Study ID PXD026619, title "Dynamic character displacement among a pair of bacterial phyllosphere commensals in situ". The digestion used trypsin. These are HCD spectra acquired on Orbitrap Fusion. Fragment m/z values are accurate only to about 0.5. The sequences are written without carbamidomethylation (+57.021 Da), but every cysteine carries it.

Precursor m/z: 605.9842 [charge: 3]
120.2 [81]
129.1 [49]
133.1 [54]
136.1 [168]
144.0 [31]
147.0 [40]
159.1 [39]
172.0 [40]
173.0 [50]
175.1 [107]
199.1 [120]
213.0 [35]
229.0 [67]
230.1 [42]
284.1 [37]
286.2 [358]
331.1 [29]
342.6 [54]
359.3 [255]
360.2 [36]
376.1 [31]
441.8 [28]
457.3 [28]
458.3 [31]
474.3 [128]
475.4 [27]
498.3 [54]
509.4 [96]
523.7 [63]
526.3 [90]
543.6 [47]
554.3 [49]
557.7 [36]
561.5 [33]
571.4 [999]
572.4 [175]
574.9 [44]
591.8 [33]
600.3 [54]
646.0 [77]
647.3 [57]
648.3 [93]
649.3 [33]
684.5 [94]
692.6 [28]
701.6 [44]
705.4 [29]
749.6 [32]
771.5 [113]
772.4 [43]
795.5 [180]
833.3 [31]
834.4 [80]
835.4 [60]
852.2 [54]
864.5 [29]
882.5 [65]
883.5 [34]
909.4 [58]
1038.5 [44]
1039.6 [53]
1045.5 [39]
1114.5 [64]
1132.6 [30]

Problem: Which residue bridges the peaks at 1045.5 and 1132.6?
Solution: The residue mass of serine (S) is 87.0, which matches the gap of 87.1.

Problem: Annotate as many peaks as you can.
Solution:
  175.1 y(1) +R
  359.3 y(3) +AI
  474.3 y(4) +D
  571.4 y(5) +P
  286.2 y(5)++
  684.5 y(6) +L
  771.5 y(7) +S
  646.0 y(12)++
  129.1 b(2) +AG
  526.3 b(5) +LFH
  882.5 b(9)
  441.8 b(9)++
  1045.5 b(10) +Y
  1132.6 b(11) +S
  457.3 y(4)-NH3
  498.3 a(5)
  120.2 imm. F
  136.1 imm. Y
  360.2 y(3) M+1
  475.4 y(4) M+1
  572.4 y(5) M+1
  772.4 y(7) M+1
  883.5 b(9) M+1

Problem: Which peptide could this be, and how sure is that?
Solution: AGLFHPTTGYSLPDAIR (prob. 99%)

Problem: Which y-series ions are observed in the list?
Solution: y1, y3, y4, y5, y6, y7 and y12.

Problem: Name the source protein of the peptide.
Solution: Lycopene beta-cyclase CrtY (crtY, A0ABU5LMS1, Sphingomonas sanguinis), residues 269 to 285; the same sequence is also encoded elsewhere (other genes: 3).

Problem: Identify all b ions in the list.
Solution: b2, b5, b9, b10 and b11.

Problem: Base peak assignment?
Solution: m/z 571.4: y(5), the last 5 residues (PDAIR), charge 1+.